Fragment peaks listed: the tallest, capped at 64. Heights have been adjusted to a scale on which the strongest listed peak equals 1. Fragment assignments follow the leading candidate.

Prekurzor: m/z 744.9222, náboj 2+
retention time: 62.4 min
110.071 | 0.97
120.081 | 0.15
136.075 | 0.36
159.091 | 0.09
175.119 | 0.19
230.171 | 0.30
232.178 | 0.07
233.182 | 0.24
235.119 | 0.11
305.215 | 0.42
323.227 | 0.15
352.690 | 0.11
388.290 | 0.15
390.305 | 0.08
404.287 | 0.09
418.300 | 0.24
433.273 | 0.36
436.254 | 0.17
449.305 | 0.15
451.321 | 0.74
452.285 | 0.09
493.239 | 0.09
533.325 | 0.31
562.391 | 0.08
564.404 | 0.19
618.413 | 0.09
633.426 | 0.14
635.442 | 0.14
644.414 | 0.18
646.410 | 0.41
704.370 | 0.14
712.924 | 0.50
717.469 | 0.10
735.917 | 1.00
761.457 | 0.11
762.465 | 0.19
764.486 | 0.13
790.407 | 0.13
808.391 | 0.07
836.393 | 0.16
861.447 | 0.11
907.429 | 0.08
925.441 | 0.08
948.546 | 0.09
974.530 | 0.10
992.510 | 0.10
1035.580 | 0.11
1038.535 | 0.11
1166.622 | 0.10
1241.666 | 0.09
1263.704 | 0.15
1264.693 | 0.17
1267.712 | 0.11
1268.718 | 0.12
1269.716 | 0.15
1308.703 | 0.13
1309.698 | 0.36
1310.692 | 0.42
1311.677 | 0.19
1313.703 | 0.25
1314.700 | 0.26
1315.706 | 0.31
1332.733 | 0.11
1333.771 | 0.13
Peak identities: 451.321 = y1; 564.404 = y2; 635.442 = y3; 764.486 = y4; 925.441 = b5; 1038.535 = b6; 618.413 = y3-NH3; 790.407 = b4-CH4SO; 836.393 = b4-H2O; 861.447 = b5-CH4SO; 907.429 = b5-H2O; 974.530 = b6-CH4SO; 712.924 = parent-CH4SO++; 735.917 = parent-H2O++; 159.091 = immonium W; 305.215 = cleaved tag
Top candidate: [TMTpro]-M[Oxidation]SWEALK[TMTpro], 75%; else [TMTpro]-MSW[Oxidation]EALK[TMTpro], 20%
The doubt is over which residue is modified.
Protein: Pre-mRNA-splicing factor CWC22 homolog (CWC22, Q9HCG8); Location: 157-163; Measured neutral mass: 1487.830 Da

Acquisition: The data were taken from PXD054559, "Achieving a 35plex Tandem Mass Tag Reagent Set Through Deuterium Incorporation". The material is from Homo sapiens. The sample: material: cells. Protein cleavage by trypsin. Fragmentation = HCD.